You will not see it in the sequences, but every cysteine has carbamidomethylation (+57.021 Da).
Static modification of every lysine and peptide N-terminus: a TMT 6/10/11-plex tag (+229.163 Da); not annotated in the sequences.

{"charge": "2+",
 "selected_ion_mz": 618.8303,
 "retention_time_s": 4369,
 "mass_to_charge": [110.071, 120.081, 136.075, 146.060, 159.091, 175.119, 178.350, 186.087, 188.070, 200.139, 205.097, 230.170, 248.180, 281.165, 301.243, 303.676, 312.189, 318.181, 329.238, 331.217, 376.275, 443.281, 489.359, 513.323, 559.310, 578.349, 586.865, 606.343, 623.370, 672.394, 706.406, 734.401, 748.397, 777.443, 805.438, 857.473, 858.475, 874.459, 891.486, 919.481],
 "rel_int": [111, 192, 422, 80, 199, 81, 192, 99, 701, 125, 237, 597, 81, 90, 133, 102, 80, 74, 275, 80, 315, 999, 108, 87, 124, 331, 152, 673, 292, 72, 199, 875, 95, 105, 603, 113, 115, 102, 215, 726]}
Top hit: VNYQANIW [confident]
Calculated mass: 1235.6502 Da
Bonds covered: 7 of 7
Neutral mass: 1235.646 Da
Cleavage: one end was not made by the enzyme
Order not fixed by the main ion series: none
Peak assignments:
  136.075 immonium Y
  159.091 immonium W
  186.087 int. AN
  205.097 y(1)
  230.170 whole tag
  301.243 a(1)
  318.181 y(2)
  329.238 b(1)
  443.281 b(2)
  578.349 a(3)
  606.343 b(3)
  706.406 a(4)
  734.401 b(4)
  777.443 a(5)
  805.438 b(5)
  891.486 a(6)
  919.481 b(6)

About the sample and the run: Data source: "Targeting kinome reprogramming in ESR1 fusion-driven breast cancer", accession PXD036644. The study covers Homo sapiens and Mus musculus. Protein digestion was performed with trypsin. Instrument: LTQ Orbitrap (fragmentation by HCD).